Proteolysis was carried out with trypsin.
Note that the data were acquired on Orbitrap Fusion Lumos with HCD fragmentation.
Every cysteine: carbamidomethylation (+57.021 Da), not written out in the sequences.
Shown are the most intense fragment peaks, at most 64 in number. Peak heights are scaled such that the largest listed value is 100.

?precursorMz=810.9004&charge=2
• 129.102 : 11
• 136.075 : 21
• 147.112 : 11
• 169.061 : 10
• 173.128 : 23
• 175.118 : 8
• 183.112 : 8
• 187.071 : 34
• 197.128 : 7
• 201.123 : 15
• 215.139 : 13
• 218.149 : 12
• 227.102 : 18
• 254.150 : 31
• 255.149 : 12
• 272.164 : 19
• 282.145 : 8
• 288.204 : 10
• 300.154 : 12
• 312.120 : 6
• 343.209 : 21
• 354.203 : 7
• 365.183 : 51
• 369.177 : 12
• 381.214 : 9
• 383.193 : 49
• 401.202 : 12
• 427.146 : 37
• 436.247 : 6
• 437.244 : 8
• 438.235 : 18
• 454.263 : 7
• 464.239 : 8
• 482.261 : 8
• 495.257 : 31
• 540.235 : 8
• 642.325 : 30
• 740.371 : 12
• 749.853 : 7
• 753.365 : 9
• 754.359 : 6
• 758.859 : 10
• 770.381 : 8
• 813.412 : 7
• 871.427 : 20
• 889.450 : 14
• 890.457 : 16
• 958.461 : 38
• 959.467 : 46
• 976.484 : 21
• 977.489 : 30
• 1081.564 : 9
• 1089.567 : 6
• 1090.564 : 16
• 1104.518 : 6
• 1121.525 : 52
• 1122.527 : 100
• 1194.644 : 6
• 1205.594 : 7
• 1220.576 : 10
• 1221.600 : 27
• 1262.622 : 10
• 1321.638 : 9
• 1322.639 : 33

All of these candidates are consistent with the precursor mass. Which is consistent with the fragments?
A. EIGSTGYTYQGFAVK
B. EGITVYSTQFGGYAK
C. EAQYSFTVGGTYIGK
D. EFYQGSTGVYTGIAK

EGITVYSTQFGGYAK, listed as B. The b and y ion matches total 3 for A, 15 for B, 1 for C and 2 for D.

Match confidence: secure
Matched peaks: 129.102 is y1-H2O+ | 136.075 is Imm-Y | 147.112 is y1+ | 169.061 is b2-H2O+ | 187.071 is b2+ | 201.123 is y2-NH3+ | 218.149 is y2+ | 272.164 is a3+ | 282.145 is b3-H2O+ | 300.154 is b3+ | 381.214 is y3+ | 383.193 is b4-H2O+ | 401.202 is b4+ | 438.235 is y4+ | 482.261 is b5-H2O+ | 495.257 is y5+ | 642.325 is y6+ | 753.365 is y7-NH3+ | 770.381 is y7+ | 871.427 is y8+ | 958.461 is y9+ | 959.467 is y9+ M+1 | 1121.525 is y10+ | 1220.576 is y11+ | 1321.638 is y12+